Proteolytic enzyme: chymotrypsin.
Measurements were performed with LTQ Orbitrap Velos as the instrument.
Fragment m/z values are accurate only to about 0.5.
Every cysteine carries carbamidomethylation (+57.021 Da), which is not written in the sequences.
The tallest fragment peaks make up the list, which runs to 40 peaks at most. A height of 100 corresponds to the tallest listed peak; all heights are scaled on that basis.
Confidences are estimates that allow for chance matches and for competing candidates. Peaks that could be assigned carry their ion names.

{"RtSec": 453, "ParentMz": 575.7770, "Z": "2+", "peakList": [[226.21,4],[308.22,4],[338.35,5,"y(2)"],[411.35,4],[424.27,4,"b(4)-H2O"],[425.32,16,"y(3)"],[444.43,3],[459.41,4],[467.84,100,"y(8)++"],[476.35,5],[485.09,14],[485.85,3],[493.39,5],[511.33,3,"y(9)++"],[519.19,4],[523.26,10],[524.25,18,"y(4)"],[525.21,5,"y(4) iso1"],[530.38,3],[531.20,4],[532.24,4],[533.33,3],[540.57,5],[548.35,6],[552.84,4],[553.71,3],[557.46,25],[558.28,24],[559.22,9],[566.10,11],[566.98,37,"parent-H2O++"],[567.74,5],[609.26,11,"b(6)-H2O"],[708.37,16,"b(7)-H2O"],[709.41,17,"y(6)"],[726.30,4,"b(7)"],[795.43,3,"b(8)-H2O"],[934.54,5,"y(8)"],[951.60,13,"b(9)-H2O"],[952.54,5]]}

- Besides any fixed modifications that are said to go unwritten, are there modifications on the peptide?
  Modifications to report: none.

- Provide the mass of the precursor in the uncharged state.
  Multiplying (m/z − 1.00728) by 2 gives a neutral mass of 1149.539 Da.

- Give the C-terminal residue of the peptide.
  Tyrosine, Y.

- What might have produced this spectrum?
  ESPQGQVSRY 0.99

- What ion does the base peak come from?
  It is y(8)++ at m/z 467.84: the last 8 residues (PQGQVSRY), charge 2+.

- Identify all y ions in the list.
  y2, y3, y4, y6, y8 and y9.

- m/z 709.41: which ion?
  m/z: 709.41 | Ion: y(6) | Description: the last 6 residues (GQVSRY), charge 1+